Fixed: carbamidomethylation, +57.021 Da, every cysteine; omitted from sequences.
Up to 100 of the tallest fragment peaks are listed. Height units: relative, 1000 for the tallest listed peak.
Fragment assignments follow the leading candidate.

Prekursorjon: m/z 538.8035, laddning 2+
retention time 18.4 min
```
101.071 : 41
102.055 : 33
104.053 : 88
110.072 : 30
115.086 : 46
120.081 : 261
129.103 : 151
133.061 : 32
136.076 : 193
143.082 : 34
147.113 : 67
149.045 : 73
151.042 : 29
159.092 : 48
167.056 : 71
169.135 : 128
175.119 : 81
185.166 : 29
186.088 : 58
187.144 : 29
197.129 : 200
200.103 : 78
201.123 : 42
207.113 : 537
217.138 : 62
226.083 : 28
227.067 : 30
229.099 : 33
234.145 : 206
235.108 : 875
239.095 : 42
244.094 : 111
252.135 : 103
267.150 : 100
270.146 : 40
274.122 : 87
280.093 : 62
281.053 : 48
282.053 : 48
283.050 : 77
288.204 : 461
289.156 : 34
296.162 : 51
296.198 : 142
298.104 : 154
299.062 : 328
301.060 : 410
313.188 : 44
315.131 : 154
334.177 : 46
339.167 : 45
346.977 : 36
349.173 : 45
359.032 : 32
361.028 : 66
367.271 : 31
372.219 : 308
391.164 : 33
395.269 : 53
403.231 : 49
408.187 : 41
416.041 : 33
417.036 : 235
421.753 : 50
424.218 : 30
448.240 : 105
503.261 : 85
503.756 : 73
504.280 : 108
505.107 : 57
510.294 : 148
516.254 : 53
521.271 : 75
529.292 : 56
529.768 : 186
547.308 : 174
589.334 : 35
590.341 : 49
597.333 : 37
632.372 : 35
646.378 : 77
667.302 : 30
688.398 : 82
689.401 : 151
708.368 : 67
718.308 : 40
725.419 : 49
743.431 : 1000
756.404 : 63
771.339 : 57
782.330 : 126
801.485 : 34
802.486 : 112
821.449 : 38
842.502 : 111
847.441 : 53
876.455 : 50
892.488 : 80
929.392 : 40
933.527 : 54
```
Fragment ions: 743.431: y7; 235.108: b2; 207.113: a2; 372.219: y7^2; 234.145: y2; 136.076: Y immonium; 547.308: y5; 129.103: y1-H2O; 510.294: int PVVVD; 296.198: int VPV; 842.502: y8; 448.240: y4; 646.378: y6; 147.113: y1; 395.269: int VPVV; 421.753: y8^2; 725.419: y7-H2O; 334.177: b3; 349.173: y3
Matches: {"AYVPVVVDSK": 0.99}
Modified residues: none
Elemental formula: C50H81N11O15
Error: +1.0 ppm
Share of listed intensity explained: 40%
From protein: Ciliary microtubule inner protein 3 (CIMIP3, X6R8D5)
Residues: 45-54
Species: Homo sapiens
Order taken from the database: A1-Y2

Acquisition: Sample origin: Homo sapiens. The study assesses protamine isoforms and post-translational modifications in human sperm to find how they differ in infertile men with reduced sperm motility or low sperm count. Sperm from fertile normozoospermic men, infertile asthenozoospermic men and infertile oligoasthenoteratozoospermic men were analysed by top-down and bottom-up LC-MS. These bottom-up runs digest gel-isolated protamine bands with trypsin, chymotrypsin or elastase. Protease: trypsin. Analysis was carried out on Orbitrap Fusion Lumos.